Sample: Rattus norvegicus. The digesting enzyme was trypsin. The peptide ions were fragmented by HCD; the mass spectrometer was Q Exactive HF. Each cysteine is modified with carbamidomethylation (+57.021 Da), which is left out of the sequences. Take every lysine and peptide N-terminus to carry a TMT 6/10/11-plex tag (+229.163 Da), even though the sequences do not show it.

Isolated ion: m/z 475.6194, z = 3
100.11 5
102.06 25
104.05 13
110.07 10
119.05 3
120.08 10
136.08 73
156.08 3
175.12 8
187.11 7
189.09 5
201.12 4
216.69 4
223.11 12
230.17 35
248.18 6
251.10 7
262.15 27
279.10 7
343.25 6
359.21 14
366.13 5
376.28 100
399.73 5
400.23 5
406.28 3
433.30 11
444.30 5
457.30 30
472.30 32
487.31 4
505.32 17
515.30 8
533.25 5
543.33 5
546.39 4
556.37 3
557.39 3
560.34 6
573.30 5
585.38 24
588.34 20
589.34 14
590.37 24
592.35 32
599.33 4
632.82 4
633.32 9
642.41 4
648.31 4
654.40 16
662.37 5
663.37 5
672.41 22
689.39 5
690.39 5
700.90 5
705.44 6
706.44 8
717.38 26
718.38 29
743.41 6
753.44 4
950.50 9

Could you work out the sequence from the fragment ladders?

The neutral mass of the precursor (m/z 475.6194, 3+) is 1423.836 Da.

The y-ion series, read from the C-terminus, with a start of 19.018 (water plus a proton):
y1 376.28: +357.26 = K(+229.16)
y3 590.37: +214.09 = a gap that may be D + V (this step gives no order)
y4 753.44: +163.07 = Y
Subtract the last y ion from the whole peptide (MH+): 671.40 = unidentified residues

Here is the b series, read from the N-terminus and starting from a proton (1.007):
b1 359.21: +358.20 = E with the terminal +229.16
b2 472.30: +113.09 = L/I
b3 585.38: +113.08 = L/I
b4 672.41: +87.03 = S
b6 950.50: +278.09 = a gap that may be D + Y, or F + M, or M + M(+15.99) (this step gives no order)
From the last b ion to the whole peptide (MH+, less water): 456.33 = a gap that may be K(+229.16) + V (this step gives no order)

Across the two ladders, b 950.50 to the complement of y 590.37: 115.02 = D
Across the two ladders, b 950.50 to the complement of y 376.28: 99.07 = V

The peptide EIISYDVK is the match, with a theoretical mass of 1423.833 Da. Note that the steps do not separate L from I.

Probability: 99%
Interpreted peaks: 102.06 (immonium E) | 136.08 (immonium Y) | 230.17 (intact tag) | 359.21 (b1) | 366.13 (int SYD) | 376.28 (y1) | 444.30 (a2) | 472.30 (b2) | 585.38 (b3) | 590.37 (y3) | 654.40 (b4-H2O) | 672.41 (b4) | 753.44 (y4) | 950.50 (b6)